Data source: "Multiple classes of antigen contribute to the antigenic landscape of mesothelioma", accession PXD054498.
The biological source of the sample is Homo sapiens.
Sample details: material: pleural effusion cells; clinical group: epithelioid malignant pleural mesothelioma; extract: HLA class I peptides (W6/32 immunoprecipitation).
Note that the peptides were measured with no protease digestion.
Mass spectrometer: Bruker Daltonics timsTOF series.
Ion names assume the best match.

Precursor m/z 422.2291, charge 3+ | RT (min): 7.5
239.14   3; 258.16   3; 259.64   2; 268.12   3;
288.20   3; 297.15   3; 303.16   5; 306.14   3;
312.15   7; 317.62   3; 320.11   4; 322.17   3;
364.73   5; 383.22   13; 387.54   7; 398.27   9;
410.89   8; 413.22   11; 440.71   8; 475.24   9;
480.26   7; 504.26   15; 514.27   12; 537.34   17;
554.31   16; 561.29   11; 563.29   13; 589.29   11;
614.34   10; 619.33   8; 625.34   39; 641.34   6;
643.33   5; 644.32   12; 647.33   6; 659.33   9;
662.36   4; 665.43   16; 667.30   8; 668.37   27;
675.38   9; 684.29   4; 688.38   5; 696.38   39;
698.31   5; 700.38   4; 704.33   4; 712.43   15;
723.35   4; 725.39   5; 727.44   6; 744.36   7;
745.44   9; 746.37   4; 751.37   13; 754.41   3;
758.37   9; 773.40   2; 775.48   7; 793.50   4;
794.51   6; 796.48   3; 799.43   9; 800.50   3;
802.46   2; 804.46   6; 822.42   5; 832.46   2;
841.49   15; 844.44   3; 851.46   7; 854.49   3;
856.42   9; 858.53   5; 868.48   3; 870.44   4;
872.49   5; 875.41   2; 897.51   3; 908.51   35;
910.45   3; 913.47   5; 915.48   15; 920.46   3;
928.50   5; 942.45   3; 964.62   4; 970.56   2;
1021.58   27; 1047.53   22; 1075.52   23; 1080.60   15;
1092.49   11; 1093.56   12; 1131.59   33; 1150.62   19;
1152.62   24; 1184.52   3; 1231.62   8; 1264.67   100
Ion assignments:
- 537.34: y4
- 665.43: y5 +K
- 793.50: y6 +Q
- 908.51: y7 +D
- 1021.58: y8 +L
- 1150.62: y9 +E
- 856.42: b7
- 1264.67: p
Putative peptide: NELDQKKVKY (prob. 90%)
Modifications: none
Chemical formula: C56H93N15O18
Monoisotopic mass: 1263.6823 Da
Mass error: -13.3 ppm
Bond coverage: 7 of 9
Protein: Glucose-induced degradation protein 8 homolog (GID8, Q9NWU2)
Location: 204-213
Taxon: Homo sapiens
Neutral mass: 1263.665 Da